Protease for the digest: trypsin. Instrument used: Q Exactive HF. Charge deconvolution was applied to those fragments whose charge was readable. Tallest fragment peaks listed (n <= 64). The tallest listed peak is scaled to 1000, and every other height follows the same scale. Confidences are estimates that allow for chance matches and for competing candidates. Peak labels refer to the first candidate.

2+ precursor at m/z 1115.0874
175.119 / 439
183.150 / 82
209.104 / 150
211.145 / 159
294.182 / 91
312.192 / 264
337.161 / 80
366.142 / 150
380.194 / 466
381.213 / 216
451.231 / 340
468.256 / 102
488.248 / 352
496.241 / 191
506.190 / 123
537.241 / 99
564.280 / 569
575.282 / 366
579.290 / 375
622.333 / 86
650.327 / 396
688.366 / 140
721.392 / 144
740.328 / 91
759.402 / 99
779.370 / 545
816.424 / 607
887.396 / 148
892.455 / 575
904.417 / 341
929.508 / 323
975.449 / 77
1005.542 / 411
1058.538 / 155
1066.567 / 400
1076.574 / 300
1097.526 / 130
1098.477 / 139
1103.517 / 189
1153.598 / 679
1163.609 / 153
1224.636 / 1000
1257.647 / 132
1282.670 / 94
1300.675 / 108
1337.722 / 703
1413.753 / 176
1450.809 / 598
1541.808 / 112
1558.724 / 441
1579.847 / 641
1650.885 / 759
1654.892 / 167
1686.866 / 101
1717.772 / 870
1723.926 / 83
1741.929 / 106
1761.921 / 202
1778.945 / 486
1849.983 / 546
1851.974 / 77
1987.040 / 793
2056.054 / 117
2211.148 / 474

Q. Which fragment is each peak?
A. 175.119 is y1 | 488.248 is y4 | 575.282 is y5 | 688.366 is y6 | 759.402 is y7 | 816.424 is y8 | 929.508 is y9 | 1066.567 is y10 | 1153.598 is y11 | 1224.636 is y12 | 1337.722 is y13 | 1450.809 is y14 | 1579.847 is y15 | 1650.885 is y16 | 1778.945 is y17 | 1849.983 is y18 | 1987.040 is y19 | 1058.538 is y20^2 | 380.194 is b3 | 451.231 is b4 | 579.290 is b5 | 650.327 is b6 | 779.370 is b7 | 892.455 is b8 | 1005.542 is b9 | 1076.574 is b10 | 1163.609 is b11 | 1300.675 is b12 | 1413.753 is b13 | 1541.808 is b15 | 1654.892 is b16 | 1741.929 is b17 | 1761.921 is y17-NH3 | 1723.926 is b17-H2O | 622.333 is a6 | 209.104 is HA internal | 337.161 is HAQ internal

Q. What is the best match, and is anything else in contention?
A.
* LEHAQAELLASHLGALSPTDR (prob. 99%)

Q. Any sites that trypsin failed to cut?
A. No, none.

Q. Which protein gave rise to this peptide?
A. Geranyl diphosphate 2-C-methyltransferase (SRIMR7_02530, A0ABY3YTA6), residues 77 to 97.

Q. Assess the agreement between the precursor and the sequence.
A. Theory gives m/z 1115.0847; the error is then +2.4 ppm.